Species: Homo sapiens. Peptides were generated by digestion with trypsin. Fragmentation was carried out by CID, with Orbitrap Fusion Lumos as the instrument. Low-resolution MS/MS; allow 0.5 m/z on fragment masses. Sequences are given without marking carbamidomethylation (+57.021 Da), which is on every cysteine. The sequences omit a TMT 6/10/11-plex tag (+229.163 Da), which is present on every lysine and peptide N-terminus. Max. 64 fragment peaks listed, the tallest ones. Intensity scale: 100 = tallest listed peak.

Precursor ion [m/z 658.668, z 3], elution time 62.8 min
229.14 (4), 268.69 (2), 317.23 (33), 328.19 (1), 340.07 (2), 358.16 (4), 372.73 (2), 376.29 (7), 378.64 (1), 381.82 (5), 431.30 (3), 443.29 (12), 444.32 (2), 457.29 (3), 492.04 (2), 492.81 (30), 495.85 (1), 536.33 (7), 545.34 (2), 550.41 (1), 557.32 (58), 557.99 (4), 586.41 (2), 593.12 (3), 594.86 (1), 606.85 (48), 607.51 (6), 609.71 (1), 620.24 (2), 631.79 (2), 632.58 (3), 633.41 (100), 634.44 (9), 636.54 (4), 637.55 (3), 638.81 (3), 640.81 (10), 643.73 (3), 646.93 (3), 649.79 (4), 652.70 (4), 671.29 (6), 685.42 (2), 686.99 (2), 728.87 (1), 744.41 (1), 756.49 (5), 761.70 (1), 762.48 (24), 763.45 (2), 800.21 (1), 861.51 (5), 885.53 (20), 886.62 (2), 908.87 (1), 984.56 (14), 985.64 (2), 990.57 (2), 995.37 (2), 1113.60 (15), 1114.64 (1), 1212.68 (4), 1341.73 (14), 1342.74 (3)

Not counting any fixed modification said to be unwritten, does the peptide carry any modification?
The answer is no.

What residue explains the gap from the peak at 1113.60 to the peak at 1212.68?
For a gap of 99.08, the match is valine (V), with residue mass 99.07.

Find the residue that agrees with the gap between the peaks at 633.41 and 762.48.
The residue mass of glutamate (E) is 129.04, which matches the gap of 129.07.

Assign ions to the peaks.
| m/z | ion |
|---|---|
| 376.29 | y1 |
| 536.33 | y2 |
| 633.41 | y3 |
| 317.23 | y3++ |
| 762.48 | y4 |
| 381.82 | y4++ |
| 861.51 | y5 |
| 431.30 | y5++ |
| 990.57 | y6 |
| 685.42 | b5 |
| 756.49 | b6 |
| 885.53 | b7 |
| 443.29 | b7++ |
| 984.56 | b8 |
| 492.81 | b8++ |
| 1113.60 | b9 |
| 557.32 | b9++ |
| 1212.68 | b10 |
| 606.85 | b10++ |
| 1341.73 | b11 |
| 636.54 | y9-H2O++ |
| 652.70 | parent-H2O+++ |
| 634.44 | y3 M+1 |
| 763.45 | y4 M+1 |
| 886.62 | b7 M+1 |
| 985.64 | b8 M+1 |
| 1114.64 | b9 M+1 |
| 1342.74 | b11 M+1 |

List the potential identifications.
GGPEDAEVEVEPCK 99%

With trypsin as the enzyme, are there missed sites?
It has none.

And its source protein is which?
Zinc finger CCHC domain-containing protein 2 (ZCCHC2, Q9C0B9), residues 293 to 306.

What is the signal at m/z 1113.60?
m/z 1113.60 represents b9, namely the first 9 residues (GGPEDAEVE), charge 1+.